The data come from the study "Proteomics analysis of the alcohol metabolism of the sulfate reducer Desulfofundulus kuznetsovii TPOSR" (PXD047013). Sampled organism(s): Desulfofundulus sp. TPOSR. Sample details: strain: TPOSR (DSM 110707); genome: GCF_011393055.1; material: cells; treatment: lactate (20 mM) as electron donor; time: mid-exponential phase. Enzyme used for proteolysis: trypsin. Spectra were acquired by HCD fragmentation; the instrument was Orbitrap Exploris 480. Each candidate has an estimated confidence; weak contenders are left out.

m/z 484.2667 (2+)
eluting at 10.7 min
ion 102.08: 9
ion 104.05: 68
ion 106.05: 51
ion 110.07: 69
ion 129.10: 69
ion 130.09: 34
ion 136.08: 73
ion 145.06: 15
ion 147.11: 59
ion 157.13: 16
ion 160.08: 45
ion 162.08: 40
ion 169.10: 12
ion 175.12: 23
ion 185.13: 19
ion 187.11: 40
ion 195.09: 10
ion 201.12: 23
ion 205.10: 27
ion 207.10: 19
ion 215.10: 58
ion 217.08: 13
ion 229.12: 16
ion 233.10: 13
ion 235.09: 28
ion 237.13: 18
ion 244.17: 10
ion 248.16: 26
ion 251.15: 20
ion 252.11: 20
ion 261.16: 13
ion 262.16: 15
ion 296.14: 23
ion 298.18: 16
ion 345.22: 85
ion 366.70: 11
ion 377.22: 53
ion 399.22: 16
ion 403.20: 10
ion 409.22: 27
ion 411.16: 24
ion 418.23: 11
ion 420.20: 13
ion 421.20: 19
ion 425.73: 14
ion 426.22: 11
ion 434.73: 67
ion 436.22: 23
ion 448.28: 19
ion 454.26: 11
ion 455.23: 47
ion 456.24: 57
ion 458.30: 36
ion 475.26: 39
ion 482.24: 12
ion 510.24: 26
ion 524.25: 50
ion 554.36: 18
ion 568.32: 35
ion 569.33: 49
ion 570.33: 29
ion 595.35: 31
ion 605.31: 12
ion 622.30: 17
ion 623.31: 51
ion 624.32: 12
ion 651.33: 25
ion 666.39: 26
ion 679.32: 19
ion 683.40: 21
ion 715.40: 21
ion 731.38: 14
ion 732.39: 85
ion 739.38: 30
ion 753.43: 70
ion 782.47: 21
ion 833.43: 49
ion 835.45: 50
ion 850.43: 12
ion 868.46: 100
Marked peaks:
| m/z | ion |
|---|---|
| 110.07 | imm(H) |
| 129.10 | y1-H2O |
| 130.09 | y1-NH3 |
| 147.11 | y1 |
| 187.11 | a2 |
| 215.10 | b2 |
| 248.16 | y2 |
| 296.14 | int(SAH) |
| 298.18 | y5^2 |
| 345.22 | y3 |
| 377.22 | y7^2 |
| 409.22 | int(SAHL) |
| 411.16 | int(DSAH) |
| 425.73 | y8-H2O^2 |
| 426.22 | y8-NH3^2 |
| 434.73 | y8^2 |
| 458.30 | y4 |
| 475.26 | p-H2O^2 |
| 482.24 | a5 |
| 510.24 | b5 |
| 605.31 | b6-H2O |
| 623.31 | b6 |
| 666.39 | y6 |
| 753.43 | y7 |
| 868.46 | y8 |
Likeliest peptide: VDSAHLPTK (99%)
Formula: C42H70N12O14; Explained intensity: 42%; Bond coverage: 8 of 8; Protein: Riboflavin biosynthesis protein RibBA (ribBA, A0A1M6KFX9); Position in protein: 210-218; Measured neutral mass: 966.519 Da